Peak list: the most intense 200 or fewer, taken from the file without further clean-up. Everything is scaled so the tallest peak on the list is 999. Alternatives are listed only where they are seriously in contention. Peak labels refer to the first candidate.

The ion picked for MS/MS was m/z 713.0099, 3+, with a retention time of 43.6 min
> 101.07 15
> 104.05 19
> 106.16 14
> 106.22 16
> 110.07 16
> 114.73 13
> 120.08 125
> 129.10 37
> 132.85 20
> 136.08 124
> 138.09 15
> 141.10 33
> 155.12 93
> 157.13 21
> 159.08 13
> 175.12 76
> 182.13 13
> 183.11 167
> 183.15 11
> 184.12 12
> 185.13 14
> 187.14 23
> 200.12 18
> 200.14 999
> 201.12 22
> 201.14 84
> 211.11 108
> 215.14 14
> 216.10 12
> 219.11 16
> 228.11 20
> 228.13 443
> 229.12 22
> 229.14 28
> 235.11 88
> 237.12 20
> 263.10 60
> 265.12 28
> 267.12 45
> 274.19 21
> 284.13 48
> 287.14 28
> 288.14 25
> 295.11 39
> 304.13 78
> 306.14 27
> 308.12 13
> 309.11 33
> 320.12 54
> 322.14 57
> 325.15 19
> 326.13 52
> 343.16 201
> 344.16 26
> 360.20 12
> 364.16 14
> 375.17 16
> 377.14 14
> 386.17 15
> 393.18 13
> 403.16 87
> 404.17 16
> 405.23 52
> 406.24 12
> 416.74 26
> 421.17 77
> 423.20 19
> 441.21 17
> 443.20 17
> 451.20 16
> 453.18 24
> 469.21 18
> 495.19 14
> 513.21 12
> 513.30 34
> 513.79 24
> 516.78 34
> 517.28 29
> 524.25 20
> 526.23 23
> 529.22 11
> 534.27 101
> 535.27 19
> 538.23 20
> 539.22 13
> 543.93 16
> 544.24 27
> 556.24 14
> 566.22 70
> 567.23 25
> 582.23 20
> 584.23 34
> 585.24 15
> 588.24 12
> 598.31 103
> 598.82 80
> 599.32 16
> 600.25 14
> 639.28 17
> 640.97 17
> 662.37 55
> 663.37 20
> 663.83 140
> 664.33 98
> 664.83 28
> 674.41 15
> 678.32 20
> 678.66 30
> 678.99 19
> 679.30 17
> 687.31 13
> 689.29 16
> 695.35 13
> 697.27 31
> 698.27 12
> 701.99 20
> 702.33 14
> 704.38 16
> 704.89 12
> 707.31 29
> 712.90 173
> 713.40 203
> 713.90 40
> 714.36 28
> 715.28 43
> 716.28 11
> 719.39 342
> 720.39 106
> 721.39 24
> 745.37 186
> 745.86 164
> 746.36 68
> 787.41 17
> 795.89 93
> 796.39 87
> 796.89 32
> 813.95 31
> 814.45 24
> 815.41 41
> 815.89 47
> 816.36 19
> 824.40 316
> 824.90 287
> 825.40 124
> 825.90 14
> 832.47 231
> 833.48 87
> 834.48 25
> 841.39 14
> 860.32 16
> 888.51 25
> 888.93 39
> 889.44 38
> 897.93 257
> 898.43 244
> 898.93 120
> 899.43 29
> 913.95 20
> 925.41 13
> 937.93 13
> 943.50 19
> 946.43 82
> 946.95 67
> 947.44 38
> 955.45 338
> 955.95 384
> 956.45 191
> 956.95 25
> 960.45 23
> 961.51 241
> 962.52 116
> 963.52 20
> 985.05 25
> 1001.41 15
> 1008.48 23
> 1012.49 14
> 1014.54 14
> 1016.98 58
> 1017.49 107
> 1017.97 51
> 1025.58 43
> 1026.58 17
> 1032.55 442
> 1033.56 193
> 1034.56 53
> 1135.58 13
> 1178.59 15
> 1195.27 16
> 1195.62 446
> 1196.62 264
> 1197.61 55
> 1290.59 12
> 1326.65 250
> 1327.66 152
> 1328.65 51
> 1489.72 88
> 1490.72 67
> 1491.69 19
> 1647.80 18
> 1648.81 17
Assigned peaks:
immonium M 104.05
immonium F 120.08
immonium Y 136.08
internal GT 159.08
y1 175.12
a2 200.14
internal LD-28 201.12
a2 isotope 201.14
b2-17 211.11
b2 228.13
internal LD 229.12
b2 isotope 229.14
internal YA 235.11
internal TY-28 237.12
internal DF 263.10
internal TY 265.12
internal YM-28 267.12
y2 274.19
internal FGT-18 288.14
internal YM 295.11
internal GTY-18 304.13
internal FGT 306.14
internal DFG 320.12
internal GTY 322.14
b3-18 325.15
b3-17 326.13
b3 343.16
b3 isotope 344.16
y6^2+ 360.20
y3 405.23
y7^2+ 416.74
internal DFGT 421.17
internal GTYM 453.18
internal FGTY 469.21
internal MYAE 495.19
y9^2+ 516.78
y9^2+ isotope 517.28
y4 534.27
y4 isotope 535.27
y10^2+ 598.31
y10^2+ isotope 598.82
y10^2+ 2nd isotope 599.32
y5 662.37
y5 isotope 663.37
y11^2+ 663.83
y11^2+ isotope 664.33
y11^2+ 2nd isotope 664.83
y6 719.39
y6 isotope 720.39
y12^2+ 745.37
y12^2+ isotope 745.86
y12^2+ 2nd isotope 746.36
y13^2+ 795.89
y13^2+ isotope 796.39
y13^2+ 2nd isotope 796.89
y14-17^2+ 815.89
y14^2+ 824.40
y14^2+ isotope 824.90
y14^2+ 2nd isotope 825.40
y7 832.47
y7 isotope 833.48
y7 2nd isotope 834.48
y15-18^2+ 888.93
y15^2+ 897.93
y15^2+ isotope 898.43
y15^2+ 2nd isotope 898.93
y15^2+ 3rd isotope 899.43
y8-18 943.50
y16-18^2+ 946.43
y16^2+ 955.45
y16^2+ isotope 955.95
y16^2+ 2nd isotope 956.45
y16^2+ 3rd isotope 956.95
y8 961.51
y8 isotope 962.52
y8 2nd isotope 963.52
y9-18 1014.54
y9 1032.55
y9 isotope 1033.56
y9 2nd isotope 1034.56
y10-17 1178.59
y10 1195.62
y10 isotope 1196.62
y11 1326.65
y11 isotope 1327.66
y11 2nd isotope 1328.65
y12 1489.72
y12 isotope 1490.72
y14 1647.80
y14 isotope 1648.81
Candidates, best first:
#1 NLDFGTYMYAELGKEMVR - 99%
Modified residues: none; Chemical formula: C95H145N23O29S2; Theoretical neutral mass: 2136.0020 Da; Precursor error: +2.7 ppm; Intensity explained: 77%; Bonds covered: 16 of 17; Taxon: Cellulophaga lytica

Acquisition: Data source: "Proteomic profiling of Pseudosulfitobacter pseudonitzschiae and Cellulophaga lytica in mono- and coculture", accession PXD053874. The study's record names Cellulophaga lytica and Pseudosulfitobacter pseudonitzschiae. Sample conditions: material: cells from agar colonies; medium: RMAR agar (1.2% agar). The protease here was trypsin. The instrument was Orbitrap Exploris 480, and the fragmentation method was HCD.